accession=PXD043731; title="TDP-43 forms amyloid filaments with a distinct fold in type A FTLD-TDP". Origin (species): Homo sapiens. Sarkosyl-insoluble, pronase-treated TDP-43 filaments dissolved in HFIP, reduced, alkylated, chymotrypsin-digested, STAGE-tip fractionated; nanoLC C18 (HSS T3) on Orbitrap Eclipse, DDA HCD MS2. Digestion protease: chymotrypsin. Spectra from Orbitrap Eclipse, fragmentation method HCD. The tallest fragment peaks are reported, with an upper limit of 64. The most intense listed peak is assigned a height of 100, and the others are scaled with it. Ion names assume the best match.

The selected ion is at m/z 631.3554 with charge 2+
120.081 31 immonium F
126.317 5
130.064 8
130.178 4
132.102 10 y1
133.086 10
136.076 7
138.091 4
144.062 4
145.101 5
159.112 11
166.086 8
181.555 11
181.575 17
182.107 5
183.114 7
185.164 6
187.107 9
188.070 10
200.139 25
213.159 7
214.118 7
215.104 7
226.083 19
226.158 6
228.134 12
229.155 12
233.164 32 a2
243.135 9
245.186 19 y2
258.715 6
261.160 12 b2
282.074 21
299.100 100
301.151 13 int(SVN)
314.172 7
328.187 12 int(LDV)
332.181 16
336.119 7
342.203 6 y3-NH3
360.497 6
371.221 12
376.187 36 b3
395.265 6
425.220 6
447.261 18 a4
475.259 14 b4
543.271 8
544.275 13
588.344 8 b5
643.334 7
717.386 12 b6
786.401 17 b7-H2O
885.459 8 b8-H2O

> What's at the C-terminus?
Leucine or isoleucine, written L/I.

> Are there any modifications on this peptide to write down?
No, nothing to report.

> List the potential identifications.
FLDVLESVNLL
P(correct): 0.98